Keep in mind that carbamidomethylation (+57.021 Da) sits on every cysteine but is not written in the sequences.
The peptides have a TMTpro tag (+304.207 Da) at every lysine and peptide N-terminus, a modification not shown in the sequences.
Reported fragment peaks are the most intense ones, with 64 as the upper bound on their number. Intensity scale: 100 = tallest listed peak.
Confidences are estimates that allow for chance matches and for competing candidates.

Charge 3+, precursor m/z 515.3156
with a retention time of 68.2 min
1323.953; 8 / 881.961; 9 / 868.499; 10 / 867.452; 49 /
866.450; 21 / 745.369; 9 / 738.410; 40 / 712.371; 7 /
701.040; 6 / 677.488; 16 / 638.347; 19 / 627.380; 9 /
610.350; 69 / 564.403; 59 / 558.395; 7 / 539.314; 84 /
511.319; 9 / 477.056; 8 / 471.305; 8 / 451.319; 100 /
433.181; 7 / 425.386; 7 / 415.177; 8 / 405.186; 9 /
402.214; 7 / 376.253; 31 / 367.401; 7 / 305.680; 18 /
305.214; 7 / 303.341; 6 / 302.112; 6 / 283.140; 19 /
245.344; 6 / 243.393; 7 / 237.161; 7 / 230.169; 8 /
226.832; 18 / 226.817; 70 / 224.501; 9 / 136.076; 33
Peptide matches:
#1 AYAQELLK - 0.99
Mods: only the fixed ones | Precursor error: -1.1 ppm | Bond coverage: 7 of 7 | Species: Bdellovibrio bacteriovorus | Neutral mass: 1542.925 Da | Residues whose order the peaks leave open: none
Marked peaks: {"immonium Y": 136.076, "whole tag": 305.214, "b1": 376.253, "y1": 451.319, "a2": 511.319, "b2": 539.314, "y2": 564.403, "b3": 610.350, "y3": 677.488, "b4": 738.410, "b5": 867.452}

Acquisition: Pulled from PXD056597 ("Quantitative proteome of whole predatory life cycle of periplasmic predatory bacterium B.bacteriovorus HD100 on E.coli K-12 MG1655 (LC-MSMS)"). The sample analysed here came from Bdellovibrio bacteriovorus HD100. Conditions of this sample: strain: HD100 and K-12 MG1655; material: cell pellet; genotype: wild type; medium: Ca/HEPES buffer. The proteins were cleaved with trypsin. For these measurements the instrument was Orbitrap Fusion Lumos.